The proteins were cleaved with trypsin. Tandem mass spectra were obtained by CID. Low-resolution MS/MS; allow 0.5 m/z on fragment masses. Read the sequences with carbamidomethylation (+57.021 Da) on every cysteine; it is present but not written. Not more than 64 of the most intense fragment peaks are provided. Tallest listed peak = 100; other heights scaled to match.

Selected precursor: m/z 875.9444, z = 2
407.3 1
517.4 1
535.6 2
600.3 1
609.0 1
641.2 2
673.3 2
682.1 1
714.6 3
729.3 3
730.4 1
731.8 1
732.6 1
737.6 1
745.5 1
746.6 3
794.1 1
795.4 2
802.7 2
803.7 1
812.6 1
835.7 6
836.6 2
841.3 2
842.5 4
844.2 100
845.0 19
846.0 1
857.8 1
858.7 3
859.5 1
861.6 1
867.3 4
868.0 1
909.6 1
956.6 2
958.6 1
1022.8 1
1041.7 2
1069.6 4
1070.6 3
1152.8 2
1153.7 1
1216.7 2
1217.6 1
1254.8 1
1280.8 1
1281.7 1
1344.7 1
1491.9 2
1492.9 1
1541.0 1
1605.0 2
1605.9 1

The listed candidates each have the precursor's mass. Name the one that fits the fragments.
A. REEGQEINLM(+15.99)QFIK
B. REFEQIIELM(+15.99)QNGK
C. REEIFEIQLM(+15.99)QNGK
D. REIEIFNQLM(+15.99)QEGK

Choice A, REEGQEINLM(+15.99)QFIK. b and y ions matched to peaks: 19 for A, 4 for B, 2 for C and 3 for D.

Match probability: 0.99
Marked peaks:
729.3 b6
730.4 b6 M+1
746.6 b12 2+
842.5 b7
867.3 p-H2O 2+
956.6 b8
1069.6 b9
1070.6 b9 M+1
1216.7 b10
1217.6 b10 M+1